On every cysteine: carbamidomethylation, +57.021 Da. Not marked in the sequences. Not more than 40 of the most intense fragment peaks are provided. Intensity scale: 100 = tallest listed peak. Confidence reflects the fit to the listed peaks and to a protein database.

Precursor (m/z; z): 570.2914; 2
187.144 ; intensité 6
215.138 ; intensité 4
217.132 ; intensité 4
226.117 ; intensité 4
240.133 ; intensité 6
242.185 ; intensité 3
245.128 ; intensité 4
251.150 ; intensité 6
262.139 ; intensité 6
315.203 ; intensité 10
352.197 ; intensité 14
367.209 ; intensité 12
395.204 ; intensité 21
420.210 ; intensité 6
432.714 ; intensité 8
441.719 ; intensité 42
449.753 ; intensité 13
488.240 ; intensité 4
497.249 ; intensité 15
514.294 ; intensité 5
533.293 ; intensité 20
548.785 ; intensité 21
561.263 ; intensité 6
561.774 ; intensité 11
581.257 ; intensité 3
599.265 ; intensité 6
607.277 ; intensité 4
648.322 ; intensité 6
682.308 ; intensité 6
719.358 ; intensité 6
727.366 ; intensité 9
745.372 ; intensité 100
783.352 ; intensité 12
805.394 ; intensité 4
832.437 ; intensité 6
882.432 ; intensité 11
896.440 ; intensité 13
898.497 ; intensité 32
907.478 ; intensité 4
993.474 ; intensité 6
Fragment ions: y2 (262.14), y4 (420.21), y5 (533.29), y6 (648.32), y7 (745.37), y8 (882.43), y8^2+ (441.72), b3 (395.20), b5 (607.28), b9 (993.47), y7-18 (727.37), y8-18^2+ (432.71), b2-18 (240.13), a3 (367.21), precursor-17^2+ (561.77), int LH (251.15), int PDLGTD (599.27)
First choice: [Carbamyl]-TLHPDLGTDK (prob. 99%)
Elemental formula: C48H78N14O18
Monoisotopic mass: 1138.5619 Da
Precursor error: +5.6 ppm
Matched intensity: 58%
Cleavages seen: 7 of 9
Protein: L-lactate dehydrogenase A chain (LDHA, P00338)
Residues: 213-222
Organism: Homo sapiens
Observed mass: 1138.568 Da
Residues the ladder does not order: T1-L2, G7-T8

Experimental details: Organism(s): Homo sapiens. Sample conditions: material: cell lysate tryptic digest; method: 1D RP UHPLC-MS/MS, 180 min gradient. The enzyme used for digestion was trypsin. Fragmented by HCD.